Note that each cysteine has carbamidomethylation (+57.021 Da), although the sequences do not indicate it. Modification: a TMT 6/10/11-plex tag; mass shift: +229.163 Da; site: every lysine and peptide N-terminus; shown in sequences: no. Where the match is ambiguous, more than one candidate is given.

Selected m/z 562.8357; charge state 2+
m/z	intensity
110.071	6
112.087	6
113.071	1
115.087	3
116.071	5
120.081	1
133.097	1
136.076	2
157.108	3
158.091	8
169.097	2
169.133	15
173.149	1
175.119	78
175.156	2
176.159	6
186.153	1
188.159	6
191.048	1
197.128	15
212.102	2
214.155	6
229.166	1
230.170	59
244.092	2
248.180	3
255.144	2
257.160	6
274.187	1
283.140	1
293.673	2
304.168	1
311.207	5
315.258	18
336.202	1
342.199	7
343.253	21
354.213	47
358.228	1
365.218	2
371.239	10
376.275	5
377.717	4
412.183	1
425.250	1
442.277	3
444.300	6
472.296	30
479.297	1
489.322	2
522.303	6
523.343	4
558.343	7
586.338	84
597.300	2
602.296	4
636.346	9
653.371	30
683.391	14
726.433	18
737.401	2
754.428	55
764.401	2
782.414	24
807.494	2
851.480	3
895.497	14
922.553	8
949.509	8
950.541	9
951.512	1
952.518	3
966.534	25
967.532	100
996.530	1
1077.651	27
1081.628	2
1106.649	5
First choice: LENPAPVR
How sure: confident, 99%
Elemental formula: C47[13C]4H86N13[15N]O14
Precursor mass error: +1.4 ppm
Backbone bonds with an ion: 7 of 7
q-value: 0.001
Species: Nematostella vectensis
Observed mass: 1123.657 Da
Ion assignments: 175.119 [y1]; 274.187 [y2]; 371.239 [y3]; 442.277 [y4]; 653.371 [y6]; 782.414 [y7]; 343.253 [b1]; 472.296 [b2]; 586.338 [b3]; 683.391 [b4]; 754.428 [b5]; 851.480 [b6]; 950.541 [b7]; 157.108 [y1-H2O]; 158.091 [y1-NH3]; 257.160 [y2-NH3]; 354.213 [y3-NH3]; 425.250 [y4-NH3]; 522.303 [y5-NH3]; 636.346 [y6-NH3]; 764.401 [y7-H2O]; 737.401 [b5-NH3]; 315.258 [a1]; 444.300 [a2]; 558.343 [a3]; 726.433 [a5]; 922.553 [a7]; 169.097 [internal PA]; 169.133 [internal PV-CO]; 197.128 [internal PV]; 212.102 [internal NP]; 244.092 [internal EN]; 283.140 [internal NPA]; 365.218 [internal PAPV]; 412.183 [internal ENPA]; 112.087 [Imm-R-NH3]; 230.170 [cleaved tag]

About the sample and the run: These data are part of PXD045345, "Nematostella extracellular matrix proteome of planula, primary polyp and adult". Organism(s): Nematostella vectensis. Conditions of this sample: material: decellularized mesoglea (extracellular matrix). The proteins had been digested by trypsin. Analysis was carried out on Q Exactive.